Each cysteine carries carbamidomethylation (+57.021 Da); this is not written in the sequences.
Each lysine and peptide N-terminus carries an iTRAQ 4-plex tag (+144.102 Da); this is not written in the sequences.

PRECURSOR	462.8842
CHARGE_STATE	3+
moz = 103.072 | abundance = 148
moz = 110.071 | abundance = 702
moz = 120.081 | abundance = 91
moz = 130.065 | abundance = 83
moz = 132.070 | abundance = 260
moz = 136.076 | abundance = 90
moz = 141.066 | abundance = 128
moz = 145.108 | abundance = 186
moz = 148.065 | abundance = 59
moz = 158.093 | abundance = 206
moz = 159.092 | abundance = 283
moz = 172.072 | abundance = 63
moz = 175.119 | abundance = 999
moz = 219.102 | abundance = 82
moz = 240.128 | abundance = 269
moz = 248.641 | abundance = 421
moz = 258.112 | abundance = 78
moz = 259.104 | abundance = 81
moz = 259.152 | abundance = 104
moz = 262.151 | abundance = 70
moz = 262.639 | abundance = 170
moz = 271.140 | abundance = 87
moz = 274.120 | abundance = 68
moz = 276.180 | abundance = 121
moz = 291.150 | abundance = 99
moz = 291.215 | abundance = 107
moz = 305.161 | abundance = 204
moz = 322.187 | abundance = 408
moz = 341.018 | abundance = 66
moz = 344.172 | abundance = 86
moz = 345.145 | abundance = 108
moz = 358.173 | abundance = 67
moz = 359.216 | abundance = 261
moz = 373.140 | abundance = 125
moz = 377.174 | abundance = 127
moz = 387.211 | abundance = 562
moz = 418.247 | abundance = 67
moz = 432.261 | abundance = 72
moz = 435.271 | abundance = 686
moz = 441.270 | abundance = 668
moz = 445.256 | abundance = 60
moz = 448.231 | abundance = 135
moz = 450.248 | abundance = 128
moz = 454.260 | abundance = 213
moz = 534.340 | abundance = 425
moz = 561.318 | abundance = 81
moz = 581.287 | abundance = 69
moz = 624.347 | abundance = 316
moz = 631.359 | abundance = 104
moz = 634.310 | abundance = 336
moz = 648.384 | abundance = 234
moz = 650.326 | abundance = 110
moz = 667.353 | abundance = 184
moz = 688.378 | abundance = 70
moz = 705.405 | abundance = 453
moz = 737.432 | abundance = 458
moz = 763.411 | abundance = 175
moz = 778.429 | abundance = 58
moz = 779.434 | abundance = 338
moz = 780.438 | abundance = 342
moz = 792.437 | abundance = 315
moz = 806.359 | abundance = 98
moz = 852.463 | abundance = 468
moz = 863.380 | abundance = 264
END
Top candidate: GGQHGGDWSWR
Match confidence: 99%
PTMs: only the fixed ones | Molecular formula: C58[13C]3H83N20[15N]O17 | Error: -2.8 ppm | Intensity explained: 34%
Assigned peaks:
175.119 y1
110.071 immonium H
387.211 b3
634.310 y4
159.092 immonium W
863.380 y7
359.216 a3
158.093 y1-NH3
145.108 cleaved tag
262.639 b4++
448.231 y3
377.174 b7++
259.152 b2
291.150 b5++
806.359 y6
344.172 y2-NH3
581.287 b5

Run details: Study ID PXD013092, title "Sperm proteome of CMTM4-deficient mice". The biological source of the sample is Mus musculus. Sample conditions: material: sperm; itraq mix: Cmtm4 knockout and wild type. Digestion of the proteins employed trypsin. The experiment used Q Exactive as its mass spectrometer.